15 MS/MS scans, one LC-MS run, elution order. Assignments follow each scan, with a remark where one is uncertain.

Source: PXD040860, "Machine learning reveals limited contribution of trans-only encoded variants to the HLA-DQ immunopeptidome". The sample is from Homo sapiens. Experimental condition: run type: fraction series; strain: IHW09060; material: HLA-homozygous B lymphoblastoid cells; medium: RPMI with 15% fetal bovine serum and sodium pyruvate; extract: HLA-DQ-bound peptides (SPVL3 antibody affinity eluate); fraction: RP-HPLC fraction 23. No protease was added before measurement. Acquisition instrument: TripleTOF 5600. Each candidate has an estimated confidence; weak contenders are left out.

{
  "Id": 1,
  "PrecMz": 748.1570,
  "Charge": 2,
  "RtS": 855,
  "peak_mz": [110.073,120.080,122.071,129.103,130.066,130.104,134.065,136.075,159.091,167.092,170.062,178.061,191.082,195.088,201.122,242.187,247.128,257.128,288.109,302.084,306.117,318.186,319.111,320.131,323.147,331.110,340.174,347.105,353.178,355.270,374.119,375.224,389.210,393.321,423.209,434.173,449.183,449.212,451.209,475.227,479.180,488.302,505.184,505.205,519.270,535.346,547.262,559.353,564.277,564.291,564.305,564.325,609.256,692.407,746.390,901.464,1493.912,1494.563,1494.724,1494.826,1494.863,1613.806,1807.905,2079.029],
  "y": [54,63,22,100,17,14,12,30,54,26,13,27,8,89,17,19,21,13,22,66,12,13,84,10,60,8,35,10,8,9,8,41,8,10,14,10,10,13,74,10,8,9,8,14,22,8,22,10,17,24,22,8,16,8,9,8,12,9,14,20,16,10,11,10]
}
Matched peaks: no assignments
ID: unassigned

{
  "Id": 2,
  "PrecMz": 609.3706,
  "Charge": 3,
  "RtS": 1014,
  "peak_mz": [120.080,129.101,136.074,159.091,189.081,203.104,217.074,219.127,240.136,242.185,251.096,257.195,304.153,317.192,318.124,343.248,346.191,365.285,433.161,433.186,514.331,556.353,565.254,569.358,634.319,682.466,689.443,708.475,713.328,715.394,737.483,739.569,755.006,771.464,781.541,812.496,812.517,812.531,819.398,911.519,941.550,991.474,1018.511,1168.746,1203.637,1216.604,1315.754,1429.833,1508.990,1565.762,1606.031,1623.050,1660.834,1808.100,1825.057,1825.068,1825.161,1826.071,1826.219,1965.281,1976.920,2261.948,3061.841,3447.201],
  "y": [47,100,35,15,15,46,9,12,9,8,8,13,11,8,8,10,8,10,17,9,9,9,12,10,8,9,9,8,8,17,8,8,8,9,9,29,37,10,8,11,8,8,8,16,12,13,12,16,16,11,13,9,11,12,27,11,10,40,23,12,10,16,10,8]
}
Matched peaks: 203.104 is y_2; 318.124 is y_3; 771.464 is y_7; 556.353 is y_10²⁺; 217.074 is b_2; 715.394 is b_6; 1168.746 is b_10; 1508.990 is b_13; 755.006 is b_13²⁺; 812.496 is b_14²⁺; 689.443 is b_12-H2O²⁺; 1606.031 is b_14-H2O; 189.081 is a_2
ID: SEEKKIKVILKVLDPS (prob. 0.90)
Precursor mass error: -1.4 ppm | Explained intensity: 21% | Species: Homo sapiens

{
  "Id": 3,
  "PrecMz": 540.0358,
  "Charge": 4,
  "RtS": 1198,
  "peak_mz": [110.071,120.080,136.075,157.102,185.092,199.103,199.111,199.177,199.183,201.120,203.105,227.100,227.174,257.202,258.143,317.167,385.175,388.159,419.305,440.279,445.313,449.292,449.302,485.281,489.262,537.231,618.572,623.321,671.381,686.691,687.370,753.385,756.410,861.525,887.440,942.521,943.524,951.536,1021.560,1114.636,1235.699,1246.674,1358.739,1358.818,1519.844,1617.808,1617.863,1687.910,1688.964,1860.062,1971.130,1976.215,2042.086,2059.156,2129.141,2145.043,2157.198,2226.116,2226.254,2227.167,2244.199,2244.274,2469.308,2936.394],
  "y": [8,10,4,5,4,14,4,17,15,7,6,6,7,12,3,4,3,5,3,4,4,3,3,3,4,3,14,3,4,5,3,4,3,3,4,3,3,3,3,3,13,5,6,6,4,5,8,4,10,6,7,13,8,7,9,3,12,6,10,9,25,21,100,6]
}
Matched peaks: no assignments
ID: none found

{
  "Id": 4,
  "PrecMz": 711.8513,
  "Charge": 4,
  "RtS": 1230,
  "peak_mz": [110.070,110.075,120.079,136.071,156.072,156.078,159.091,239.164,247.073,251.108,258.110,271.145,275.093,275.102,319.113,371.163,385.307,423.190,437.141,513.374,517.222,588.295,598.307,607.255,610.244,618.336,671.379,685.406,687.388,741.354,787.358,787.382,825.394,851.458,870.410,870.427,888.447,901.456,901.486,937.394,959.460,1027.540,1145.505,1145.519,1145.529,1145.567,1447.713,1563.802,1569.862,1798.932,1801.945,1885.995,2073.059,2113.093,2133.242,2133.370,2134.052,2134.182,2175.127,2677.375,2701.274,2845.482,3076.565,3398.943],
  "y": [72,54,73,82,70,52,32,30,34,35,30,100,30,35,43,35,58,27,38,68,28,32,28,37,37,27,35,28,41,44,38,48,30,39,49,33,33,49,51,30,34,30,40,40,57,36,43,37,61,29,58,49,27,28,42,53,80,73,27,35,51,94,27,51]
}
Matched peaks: no assignments
ID: no confident match

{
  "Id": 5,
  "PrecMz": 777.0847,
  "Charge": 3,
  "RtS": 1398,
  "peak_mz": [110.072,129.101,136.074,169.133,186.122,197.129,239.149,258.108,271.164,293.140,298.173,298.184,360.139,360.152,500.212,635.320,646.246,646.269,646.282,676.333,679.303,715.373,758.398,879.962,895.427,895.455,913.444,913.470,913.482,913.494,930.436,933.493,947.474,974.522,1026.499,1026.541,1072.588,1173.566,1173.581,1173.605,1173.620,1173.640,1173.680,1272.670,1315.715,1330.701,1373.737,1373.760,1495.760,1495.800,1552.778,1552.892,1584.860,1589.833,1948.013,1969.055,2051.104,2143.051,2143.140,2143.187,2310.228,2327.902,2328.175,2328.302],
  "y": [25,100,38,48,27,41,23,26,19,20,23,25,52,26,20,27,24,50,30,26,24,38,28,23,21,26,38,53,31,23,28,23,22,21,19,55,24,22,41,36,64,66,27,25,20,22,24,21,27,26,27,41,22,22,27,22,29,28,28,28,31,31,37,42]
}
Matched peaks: 913.444 is y_7; 1026.541 is y_8; 1173.605 is y_9; 1272.670 is y_10; 1373.737 is y_11; 1589.833 is y_13; 1948.013 is y_17; 974.522 is y_17²⁺; 1072.588 is y_19²⁺; 715.373 is y_19³⁺; 186.122 is b_2; 2051.104 is b_19; 895.455 is y_7-H2O; 1495.800 is b_15-H2O; 298.184 is PVT internal; 110.072 is imm H
ID: GKPVTTGVSETVFLPREDHLF (prob. 0.90)
Precursor mass error: +9.0 ppm | Explained intensity: 23% | Species: Homo sapiens

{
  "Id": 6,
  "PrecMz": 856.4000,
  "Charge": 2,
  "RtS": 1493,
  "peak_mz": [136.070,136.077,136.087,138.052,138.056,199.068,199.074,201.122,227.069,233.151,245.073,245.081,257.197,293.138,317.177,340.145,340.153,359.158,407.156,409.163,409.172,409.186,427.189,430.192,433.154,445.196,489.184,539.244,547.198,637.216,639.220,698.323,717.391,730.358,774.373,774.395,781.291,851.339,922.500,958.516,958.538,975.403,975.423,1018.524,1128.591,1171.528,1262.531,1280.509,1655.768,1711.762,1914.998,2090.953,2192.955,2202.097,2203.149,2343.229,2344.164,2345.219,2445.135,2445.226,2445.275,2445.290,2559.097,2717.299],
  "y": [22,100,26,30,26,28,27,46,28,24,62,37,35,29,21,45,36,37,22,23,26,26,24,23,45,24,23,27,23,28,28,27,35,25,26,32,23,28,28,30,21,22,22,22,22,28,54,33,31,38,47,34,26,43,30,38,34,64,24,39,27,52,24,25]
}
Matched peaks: no assignments
ID: no reliable match

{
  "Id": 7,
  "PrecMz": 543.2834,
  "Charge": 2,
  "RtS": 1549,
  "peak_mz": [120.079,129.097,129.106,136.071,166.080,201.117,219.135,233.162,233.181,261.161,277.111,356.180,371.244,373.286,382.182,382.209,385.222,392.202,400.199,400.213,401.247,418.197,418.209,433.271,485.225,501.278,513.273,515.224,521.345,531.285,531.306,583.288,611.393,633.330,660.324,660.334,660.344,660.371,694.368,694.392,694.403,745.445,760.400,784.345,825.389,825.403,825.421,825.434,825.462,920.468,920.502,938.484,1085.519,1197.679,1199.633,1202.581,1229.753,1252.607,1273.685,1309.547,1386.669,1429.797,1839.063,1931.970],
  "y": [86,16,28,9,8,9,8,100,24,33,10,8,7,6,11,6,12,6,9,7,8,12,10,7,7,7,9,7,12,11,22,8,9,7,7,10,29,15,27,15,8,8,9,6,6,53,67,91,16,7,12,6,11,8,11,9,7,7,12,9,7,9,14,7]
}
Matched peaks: no assignments
ID: not identified

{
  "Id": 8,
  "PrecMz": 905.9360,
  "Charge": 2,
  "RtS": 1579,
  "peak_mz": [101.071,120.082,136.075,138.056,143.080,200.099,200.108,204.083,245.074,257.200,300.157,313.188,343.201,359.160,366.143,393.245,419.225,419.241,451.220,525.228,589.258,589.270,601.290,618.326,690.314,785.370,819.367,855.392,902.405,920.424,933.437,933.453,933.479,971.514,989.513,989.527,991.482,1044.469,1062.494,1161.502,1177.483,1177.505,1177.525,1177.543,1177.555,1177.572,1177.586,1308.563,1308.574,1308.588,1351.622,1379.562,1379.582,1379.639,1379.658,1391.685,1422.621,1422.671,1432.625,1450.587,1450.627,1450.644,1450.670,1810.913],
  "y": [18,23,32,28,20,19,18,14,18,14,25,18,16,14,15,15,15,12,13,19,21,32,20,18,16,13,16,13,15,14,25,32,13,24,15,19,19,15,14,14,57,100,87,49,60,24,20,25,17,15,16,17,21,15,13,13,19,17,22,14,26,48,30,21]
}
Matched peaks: 589.270 is y_5; 933.437 is y_8; 855.392 is y_15²⁺; 1351.622 is b_12; 1450.670 is b_13; 1432.625 is b_13-H2O; 1422.671 is a_13; 136.075 is imm Y
ID: TAKYGDELAWSEVENV (prob. 0.70)

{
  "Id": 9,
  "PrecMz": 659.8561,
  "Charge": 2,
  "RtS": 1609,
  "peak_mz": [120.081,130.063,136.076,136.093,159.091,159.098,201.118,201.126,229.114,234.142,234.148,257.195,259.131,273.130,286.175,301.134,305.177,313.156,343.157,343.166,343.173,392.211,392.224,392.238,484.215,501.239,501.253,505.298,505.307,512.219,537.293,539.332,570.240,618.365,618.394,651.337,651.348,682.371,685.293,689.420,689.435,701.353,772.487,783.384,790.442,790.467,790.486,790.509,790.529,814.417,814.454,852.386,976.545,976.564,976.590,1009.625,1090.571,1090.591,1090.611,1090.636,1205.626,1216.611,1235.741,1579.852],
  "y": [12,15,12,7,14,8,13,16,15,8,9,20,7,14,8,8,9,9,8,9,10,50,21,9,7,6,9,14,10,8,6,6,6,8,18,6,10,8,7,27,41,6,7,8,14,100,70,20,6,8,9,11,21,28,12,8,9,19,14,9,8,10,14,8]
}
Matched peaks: 234.142 is y_2; 305.177 is y_3; 392.211 is y_4; 505.298 is y_5; 618.394 is y_6; 689.420 is y_7; 790.467 is y_8; 976.545 is y_9; 1090.591 is y_10; 1205.626 is y_11; 229.114 is b_2; 343.157 is b_3; 701.353 is b_6; 814.417 is b_7; 772.487 is y_8-H2O; 537.293 is y_10-NH3²⁺; 512.219 is b_4-NH3; 201.126 is a_2; 651.337 is parent-NH3²⁺; 286.175 is TAL internal; 159.091 is imm W
ID: LDNWTALISASK (prob. 0.99)
Precursor mass error: +3.6 ppm | Explained intensity: 40% | Species: Homo sapiens

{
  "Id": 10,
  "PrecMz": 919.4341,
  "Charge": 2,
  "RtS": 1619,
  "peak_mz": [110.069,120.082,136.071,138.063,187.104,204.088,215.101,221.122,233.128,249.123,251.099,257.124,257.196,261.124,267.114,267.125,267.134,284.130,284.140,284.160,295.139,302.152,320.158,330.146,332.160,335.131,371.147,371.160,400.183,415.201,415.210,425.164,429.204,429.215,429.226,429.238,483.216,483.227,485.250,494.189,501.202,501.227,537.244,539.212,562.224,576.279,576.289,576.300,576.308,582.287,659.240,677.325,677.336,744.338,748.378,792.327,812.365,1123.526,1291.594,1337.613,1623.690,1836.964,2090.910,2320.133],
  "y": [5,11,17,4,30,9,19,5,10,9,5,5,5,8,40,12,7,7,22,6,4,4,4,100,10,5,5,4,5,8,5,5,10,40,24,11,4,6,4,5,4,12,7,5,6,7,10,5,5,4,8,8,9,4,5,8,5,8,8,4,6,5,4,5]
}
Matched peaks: 267.134 is y_2; 501.227 is y_4; 537.244 is b_5; 1337.613 is b_12; 249.123 is y_2-H2O; 483.227 is y_4-H2O; 576.279 is b_6-H2O; 1123.526 is b_10-H2O; 120.082 is imm F
ID: PNPMPGPMYRVPSFFT (prob. 0.60); or VSKMATPYMNHYMKH (prob. 0.10)

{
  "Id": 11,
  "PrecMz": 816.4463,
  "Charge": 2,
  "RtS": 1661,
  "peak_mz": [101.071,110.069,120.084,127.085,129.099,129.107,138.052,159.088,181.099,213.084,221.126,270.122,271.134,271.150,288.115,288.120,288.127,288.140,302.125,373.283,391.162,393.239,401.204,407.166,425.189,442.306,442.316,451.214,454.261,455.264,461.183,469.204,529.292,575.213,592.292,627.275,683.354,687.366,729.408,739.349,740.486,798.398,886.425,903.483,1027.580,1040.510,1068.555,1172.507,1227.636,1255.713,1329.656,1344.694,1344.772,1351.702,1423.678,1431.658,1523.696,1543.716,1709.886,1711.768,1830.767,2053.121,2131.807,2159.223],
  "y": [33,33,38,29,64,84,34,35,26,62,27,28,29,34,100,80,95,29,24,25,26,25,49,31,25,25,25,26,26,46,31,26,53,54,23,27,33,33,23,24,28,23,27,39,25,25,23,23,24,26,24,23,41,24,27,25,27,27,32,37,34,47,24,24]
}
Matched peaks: 288.120 is y_3; 401.204 is y_4; 529.292 is y_5; 729.408 is y_7; 1027.580 is y_10; 903.483 is b_8; 1344.772 is b_12; 886.425 is b_8-NH3; 101.071 is imm Q
ID: ITFDQANLTVKLPDG (prob. 0.90)
Precursor mass error: +13.1 ppm | Explained intensity: 17% | Species: Homo sapiens

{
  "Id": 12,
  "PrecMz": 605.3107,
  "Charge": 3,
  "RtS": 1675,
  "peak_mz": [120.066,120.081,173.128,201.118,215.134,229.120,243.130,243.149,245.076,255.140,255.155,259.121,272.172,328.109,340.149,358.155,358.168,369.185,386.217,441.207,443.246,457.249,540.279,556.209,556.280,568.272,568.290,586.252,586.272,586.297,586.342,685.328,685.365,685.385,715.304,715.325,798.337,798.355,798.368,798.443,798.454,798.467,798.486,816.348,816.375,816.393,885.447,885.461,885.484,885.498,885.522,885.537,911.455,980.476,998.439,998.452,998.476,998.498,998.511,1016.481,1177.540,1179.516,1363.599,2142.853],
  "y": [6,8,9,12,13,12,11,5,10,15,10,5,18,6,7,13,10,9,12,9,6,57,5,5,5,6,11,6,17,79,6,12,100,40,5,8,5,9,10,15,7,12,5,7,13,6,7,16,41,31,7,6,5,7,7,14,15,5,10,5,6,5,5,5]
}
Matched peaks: 272.172 is y_2; 386.217 is y_3; 457.249 is y_4; 586.297 is y_5; 685.365 is y_6; 798.443 is y_7; 885.484 is y_8; 443.246 is y_8²⁺; 243.130 is b_2; 358.155 is b_3; 586.272 is b_5; 715.304 is b_6; 816.375 is b_7; 1016.481 is b_9; 255.140 is y_2-NH3; 369.185 is y_3-NH3; 568.290 is y_5-H2O; 340.149 is b_3-H2O; 568.272 is b_5-H2O; 798.355 is b_7-H2O; 911.455 is b_8-H2O; 998.476 is b_9-H2O; 215.134 is a_2; 229.120 is DL internal; 245.076 is ED internal
ID: LEDLDETISIVEANPR (prob. 0.99)
Precursor mass error: -0.1 ppm | Explained intensity: 59% | Species: Homo sapiens

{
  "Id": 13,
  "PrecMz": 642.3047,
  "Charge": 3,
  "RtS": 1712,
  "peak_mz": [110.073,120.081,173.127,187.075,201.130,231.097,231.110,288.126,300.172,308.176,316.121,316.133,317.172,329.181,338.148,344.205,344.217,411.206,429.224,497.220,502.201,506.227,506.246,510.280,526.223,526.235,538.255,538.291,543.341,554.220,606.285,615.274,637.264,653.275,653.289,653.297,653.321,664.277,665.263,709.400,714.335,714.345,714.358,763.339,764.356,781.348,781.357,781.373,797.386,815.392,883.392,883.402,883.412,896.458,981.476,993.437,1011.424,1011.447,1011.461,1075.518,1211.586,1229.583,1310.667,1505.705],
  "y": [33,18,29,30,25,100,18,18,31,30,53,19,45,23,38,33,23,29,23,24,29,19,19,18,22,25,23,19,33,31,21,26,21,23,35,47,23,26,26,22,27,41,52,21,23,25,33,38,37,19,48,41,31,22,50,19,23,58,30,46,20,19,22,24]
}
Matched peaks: 231.097 is y_2; 538.255 is y_5; 883.392 is y_8; 1011.447 is y_9; 506.227 is y_9²⁺; 1211.586 is y_11; 606.285 is y_11²⁺; 1310.667 is y_12; 187.075 is b_2; 316.121 is b_3; 502.201 is b_4; 615.274 is b_5; 714.345 is b_6; 815.392 is b_7; 896.458 is b_16²⁺; 993.437 is y_9-H2O; 497.220 is y_9-H2O²⁺; 797.386 is b_7-H2O; 288.126 is a_3; 308.176 is AHV internal; 329.181 is TVQ internal; 338.148 is EAH internal; 411.206 is EWL-H2O internal; 429.224 is EWL internal; 110.073 is imm H
ID: GEEWLVTVQDTEAHVPD (prob. 0.99)
Precursor mass error: +3.8 ppm | Explained intensity: 42% | Species: Homo sapiens

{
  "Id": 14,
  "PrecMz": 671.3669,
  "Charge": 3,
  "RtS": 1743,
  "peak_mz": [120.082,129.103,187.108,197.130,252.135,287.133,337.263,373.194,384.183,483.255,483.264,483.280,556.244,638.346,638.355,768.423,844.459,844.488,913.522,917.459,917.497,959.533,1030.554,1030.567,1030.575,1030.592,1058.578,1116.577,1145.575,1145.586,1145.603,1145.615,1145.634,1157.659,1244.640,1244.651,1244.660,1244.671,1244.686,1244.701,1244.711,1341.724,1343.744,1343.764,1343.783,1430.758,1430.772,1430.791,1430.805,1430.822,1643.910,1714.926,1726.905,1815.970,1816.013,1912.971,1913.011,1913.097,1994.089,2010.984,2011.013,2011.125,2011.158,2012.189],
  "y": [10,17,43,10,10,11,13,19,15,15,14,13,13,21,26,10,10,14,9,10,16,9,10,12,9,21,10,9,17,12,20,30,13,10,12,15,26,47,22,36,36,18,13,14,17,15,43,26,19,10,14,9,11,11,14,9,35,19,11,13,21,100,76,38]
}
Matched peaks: 187.108 is y_2; 917.497 is y_8; 1030.575 is y_9; 1145.603 is y_10; 1244.671 is y_11; 1343.744 is y_12; 1430.772 is y_13; 1643.910 is y_15; 1714.926 is y_16; 1815.970 is y_17; 1913.011 is y_18; 638.346 is y_18³⁺; 197.130 is b_2; 483.255 is b_5; 768.423 is b_8; 287.133 is TAN internal; 384.183 is PTAN internal
ID: VPTANVSVVDLTCRLEKPA (prob. 0.99)
Precursor mass error: +0.8 ppm | Explained intensity: 27% | Species: Homo sapiens

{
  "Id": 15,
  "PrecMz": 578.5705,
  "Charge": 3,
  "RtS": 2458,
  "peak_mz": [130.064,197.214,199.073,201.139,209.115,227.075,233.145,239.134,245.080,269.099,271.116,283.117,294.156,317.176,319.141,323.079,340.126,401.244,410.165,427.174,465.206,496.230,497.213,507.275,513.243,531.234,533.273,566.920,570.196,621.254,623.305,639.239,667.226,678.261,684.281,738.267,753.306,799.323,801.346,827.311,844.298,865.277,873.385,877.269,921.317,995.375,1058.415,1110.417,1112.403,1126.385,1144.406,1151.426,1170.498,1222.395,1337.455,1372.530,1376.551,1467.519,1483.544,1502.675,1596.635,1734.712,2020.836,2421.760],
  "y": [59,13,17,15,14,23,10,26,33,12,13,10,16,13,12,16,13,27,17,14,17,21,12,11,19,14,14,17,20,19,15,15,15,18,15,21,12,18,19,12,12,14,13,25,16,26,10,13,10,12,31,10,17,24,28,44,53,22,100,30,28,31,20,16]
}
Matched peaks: no assignments
ID: unknown